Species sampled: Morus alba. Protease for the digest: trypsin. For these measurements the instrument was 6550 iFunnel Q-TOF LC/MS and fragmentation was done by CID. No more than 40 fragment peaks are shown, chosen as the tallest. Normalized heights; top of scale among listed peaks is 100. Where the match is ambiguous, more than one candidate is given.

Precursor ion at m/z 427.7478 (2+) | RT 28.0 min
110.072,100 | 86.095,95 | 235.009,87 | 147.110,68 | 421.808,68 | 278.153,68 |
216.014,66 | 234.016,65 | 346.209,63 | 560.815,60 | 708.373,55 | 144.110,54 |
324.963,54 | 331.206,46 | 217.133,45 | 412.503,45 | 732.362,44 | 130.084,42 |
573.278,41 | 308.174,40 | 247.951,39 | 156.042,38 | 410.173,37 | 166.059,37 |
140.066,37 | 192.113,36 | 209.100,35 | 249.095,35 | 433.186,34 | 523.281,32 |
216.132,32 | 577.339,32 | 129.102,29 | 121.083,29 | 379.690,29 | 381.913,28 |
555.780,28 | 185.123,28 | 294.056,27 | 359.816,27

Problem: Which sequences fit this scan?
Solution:
#1 HAVVGLMK, probability 95%

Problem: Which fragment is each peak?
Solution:
imm L/I 86.095
imm H 110.072
y1-H2O 129.102
y1-NH3 130.084
y1 147.110
b2 209.100
y2 278.153
b3 308.174
b6 577.339
b7 708.373

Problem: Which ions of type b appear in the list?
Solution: b2, b3, b6 and b7.

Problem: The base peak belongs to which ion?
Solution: The peak at m/z 110.072 belongs to imm H, i.e. the immonium ion of histidine.

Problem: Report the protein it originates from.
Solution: Momilactone A synthase (L484_018863, W9S0C3, Morus notabilis), residues 209 to 216.